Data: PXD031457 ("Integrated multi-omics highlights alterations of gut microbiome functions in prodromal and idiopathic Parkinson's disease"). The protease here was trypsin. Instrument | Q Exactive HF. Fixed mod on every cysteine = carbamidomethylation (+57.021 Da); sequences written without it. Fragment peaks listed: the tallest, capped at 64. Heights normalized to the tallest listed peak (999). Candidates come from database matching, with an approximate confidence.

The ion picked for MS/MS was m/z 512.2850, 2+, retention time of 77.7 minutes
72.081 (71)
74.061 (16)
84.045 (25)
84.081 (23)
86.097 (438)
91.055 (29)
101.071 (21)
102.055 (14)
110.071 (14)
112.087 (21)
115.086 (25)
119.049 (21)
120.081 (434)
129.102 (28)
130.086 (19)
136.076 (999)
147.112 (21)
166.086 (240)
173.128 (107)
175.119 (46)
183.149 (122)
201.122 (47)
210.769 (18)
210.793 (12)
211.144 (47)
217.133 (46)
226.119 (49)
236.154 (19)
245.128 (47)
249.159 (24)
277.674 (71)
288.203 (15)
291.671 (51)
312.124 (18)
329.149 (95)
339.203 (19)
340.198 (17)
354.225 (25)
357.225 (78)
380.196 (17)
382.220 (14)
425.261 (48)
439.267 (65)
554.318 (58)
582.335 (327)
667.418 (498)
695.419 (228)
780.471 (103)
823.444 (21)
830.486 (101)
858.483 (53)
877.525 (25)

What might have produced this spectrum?
TVRPQIYF 99%

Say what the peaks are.
immonium V (72.08); a1 (74.06); immonium Q-NH3 (84.05); immonium L/I (86.10); immonium Q (101.07); immonium R-NH3 (112.09); immonium F (120.08); immonium Y (136.08); y1 (166.09); a2 (173.13); b2 (201.12); internal PQ (226.12); b5++ (291.67); y2 (329.15); internal PQI (339.20); b3-NH3 (340.20); b3 (357.23); internal RPQ (382.22); b5 (582.34); a6 (667.42); b6 (695.42); y6 (823.44); a7 (830.49); b7 (858.48)

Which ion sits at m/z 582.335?
You are looking at b5 at m/z 582.335, which corresponds to the first 5 residues (TVRPQ), charge 1+.

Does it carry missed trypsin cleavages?
No.

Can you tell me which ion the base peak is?
m/z 136.076 is identified as immonium Y, representing the immonium ion of tyrosine.

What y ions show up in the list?
y1, y2 and y6.